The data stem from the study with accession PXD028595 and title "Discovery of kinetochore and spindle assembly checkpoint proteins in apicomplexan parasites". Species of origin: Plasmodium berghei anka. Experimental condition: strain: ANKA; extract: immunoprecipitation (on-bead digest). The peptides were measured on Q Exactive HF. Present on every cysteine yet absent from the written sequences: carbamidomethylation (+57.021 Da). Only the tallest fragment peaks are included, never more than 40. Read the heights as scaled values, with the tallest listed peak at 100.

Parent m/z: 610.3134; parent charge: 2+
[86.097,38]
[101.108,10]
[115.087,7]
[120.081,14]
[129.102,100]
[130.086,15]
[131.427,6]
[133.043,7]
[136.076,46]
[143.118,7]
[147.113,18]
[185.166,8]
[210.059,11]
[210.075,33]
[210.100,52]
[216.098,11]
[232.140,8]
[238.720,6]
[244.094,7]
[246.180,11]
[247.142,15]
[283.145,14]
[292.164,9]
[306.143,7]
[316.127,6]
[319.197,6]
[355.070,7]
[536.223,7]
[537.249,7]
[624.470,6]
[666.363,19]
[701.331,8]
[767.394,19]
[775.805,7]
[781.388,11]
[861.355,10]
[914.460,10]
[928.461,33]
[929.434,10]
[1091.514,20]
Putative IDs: {"KYFDFCIVK": 0.99}
Modified residues: only the fixed ones
Calculated monoisotopic mass: 1218.6107 Da
Precursor error: +1.3 ppm
Intensity explained: 59%
Precursor neutral mass: 1218.612 Da
Order taken from the database: none
Annotation: y1 at 147.11, y2 at 246.18, y5 at 666.36, y6 at 781.39, y7 at 928.46, y8 at 1091.51, b2 at 292.16, b5 at 701.33, b6 at 861.36, b8++ at 537.25, y1-H2O at 129.10, y1-NH3 at 130.09, a1 at 101.11, int DFCI at 536.22, imm(L/I) at 86.10, imm(F) at 120.08, imm(C(cam)) at 133.04, imm(Y) at 136.08